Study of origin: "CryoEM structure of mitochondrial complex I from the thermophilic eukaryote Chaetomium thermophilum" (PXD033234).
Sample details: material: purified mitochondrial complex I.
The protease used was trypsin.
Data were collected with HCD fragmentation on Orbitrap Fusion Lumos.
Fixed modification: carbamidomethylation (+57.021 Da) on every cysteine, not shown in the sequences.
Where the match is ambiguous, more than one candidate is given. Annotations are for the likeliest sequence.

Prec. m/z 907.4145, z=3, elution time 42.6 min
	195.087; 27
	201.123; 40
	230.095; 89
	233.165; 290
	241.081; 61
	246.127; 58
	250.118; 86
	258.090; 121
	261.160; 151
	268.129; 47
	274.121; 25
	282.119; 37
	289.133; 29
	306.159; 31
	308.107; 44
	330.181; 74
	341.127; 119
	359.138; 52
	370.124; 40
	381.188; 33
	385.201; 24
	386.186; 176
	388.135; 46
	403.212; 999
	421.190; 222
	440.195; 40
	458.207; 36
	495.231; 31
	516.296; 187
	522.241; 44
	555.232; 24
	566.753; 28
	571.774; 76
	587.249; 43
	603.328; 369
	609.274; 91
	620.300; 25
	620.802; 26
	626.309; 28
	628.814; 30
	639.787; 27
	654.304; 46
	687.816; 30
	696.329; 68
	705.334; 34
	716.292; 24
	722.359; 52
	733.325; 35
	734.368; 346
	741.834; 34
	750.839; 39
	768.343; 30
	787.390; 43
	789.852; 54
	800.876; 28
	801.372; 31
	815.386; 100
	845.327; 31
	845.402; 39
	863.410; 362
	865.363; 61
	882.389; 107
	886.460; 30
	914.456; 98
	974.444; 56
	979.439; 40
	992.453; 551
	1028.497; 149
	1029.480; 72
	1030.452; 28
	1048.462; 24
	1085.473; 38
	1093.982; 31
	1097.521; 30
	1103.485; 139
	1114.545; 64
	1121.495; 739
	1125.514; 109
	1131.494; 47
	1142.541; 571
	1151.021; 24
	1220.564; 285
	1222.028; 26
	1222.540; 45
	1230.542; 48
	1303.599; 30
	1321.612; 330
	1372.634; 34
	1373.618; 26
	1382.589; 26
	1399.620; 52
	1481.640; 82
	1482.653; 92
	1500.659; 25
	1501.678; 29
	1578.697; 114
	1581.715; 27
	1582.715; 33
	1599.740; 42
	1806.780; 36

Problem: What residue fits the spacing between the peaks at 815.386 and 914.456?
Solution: For a gap of 99.070, the match is valine (V), with residue mass 99.068.

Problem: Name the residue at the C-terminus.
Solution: Arginine, written R.

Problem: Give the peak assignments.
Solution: int. GH (195.087); int. IS (201.123); int. PC-CO (230.095); a2 (233.165); int. CI-CO (246.127); int. PC (258.090); b2 (261.160); int. CI (274.121); int. SGH (282.119); y2-NH3 (289.133); y2 (306.159); int. FC (308.107); int. PCT-H2O (341.127); int. PCT (359.138); int. EEE-H2O (370.124); int. SGHV (381.188); y3-H2O (385.201); y3-NH3 (386.186); int. EEE (388.135); y3 (403.212); b3 (421.190); int. PCTV (458.207); y4 (516.296); b10(2+) (571.774); int. PCTVE (587.249); y5 (603.328); b11(2+) (620.300); b11(2+) 13C (620.802); int. PCTVEE (716.292); y6 (734.368); b13-H2O(2+) (741.834); b13(2+) (750.839); a7 (787.390); y13(2+) (789.852); b7 (815.386); y7-H2O (845.402); y7 (863.410); a8 (886.460); b8 (914.456); y8-H2O (974.444); y8 (992.453); b9 (1028.497); y19-NH3(2+) (1085.473); y19(2+) (1093.982); y9-H2O (1103.485); a10 (1114.545); y9 (1121.495); b10-NH3 (1125.514); b10 (1142.541); y10 (1220.564); y21-NH3(2+) (1222.028); y21-NH3(2+) 13C (1222.540); y21(2+) (1230.542); y11-H2O (1303.599); y11 (1321.612); b12-NH3 (1382.589); b12 (1399.620); y12 (1481.640); b13-H2O (1482.653); b13 (1500.659); y13 (1578.697); b14-H2O (1581.715); b14-NH3 (1582.715); b14 (1599.740); y15 (1806.780)

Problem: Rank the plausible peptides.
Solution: LFCISGHVNNPCTVEEEMSIPMR
Conf.: confident, 99%

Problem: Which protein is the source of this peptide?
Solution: NADH dehydrogenase [ubiquinone] flavoprotein 1, mitochondrial (CTHT_0040970, G0SA46, Chaetomium thermophilum), residues 301 to 323.